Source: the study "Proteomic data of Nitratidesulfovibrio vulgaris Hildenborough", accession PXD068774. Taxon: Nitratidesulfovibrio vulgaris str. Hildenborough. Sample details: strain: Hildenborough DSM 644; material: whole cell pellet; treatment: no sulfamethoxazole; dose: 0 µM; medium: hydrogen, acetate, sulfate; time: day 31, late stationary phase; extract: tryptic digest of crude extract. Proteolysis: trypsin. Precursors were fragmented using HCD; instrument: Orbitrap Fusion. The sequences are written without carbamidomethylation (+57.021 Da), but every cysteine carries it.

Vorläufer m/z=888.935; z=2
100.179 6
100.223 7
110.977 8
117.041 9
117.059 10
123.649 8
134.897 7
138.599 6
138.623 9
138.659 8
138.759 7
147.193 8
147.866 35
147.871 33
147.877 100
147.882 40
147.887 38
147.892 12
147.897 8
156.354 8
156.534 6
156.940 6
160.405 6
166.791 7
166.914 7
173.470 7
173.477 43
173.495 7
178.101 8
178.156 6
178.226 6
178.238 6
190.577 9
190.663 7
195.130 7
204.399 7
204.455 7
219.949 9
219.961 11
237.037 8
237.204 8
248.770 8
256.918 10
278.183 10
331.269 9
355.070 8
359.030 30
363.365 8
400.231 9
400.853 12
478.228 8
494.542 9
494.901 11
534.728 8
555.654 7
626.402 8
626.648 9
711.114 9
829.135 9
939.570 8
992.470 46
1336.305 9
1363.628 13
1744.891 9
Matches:
1. LSAAAEELSAQIDESSR | weak
Fragment ions: y4 (478.228), y9 (992.470), y12 +EEL (1363.628)